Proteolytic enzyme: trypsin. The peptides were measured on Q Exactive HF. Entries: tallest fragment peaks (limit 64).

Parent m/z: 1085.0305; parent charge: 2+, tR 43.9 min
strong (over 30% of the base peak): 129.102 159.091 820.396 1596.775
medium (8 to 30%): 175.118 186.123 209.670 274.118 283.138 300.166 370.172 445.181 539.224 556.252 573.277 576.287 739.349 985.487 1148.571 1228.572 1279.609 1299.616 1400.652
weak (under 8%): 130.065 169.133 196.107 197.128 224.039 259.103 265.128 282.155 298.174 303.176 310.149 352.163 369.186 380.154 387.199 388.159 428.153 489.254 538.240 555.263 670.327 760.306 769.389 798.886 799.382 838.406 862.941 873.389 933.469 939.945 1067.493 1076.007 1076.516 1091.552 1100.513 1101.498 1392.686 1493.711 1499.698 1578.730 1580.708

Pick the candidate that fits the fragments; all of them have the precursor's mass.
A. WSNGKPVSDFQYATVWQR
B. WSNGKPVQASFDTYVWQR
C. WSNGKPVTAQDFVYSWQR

C, i.e. WSNGKPVTAQDFVYSWQR.

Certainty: almost certain, 99%
Labelled peaks: 159.09: immonium W, 169.13: PV-CO internal, 175.12: y1, 186.12: GK internal, 197.13: PV internal, 259.10: SNG internal, 274.12: b2, 298.17: PVT internal, 300.17: NGK internal, 303.18: y2, 387.20: SNGK internal, 388.16: b3, 428.15: b4-NH3, 445.18: b4, 489.25: y3, 555.26: b5-H2O, 556.25: b5-NH3, 573.28: b5, 576.29: y4, 670.33: b6, 739.35: y5, 769.39: b7, 798.89: y13++, 799.38: y13++ isotope, 820.40: y6-H2O, 838.41: y6, 862.94: y14++, 939.95: y16-NH3++, 985.49: y7, 1076.01: prec-H2O++, 1076.52: prec-NH3++, 1100.51: y8, 1228.57: y9, 1299.62: y10, 1400.65: y11, 1596.78: y13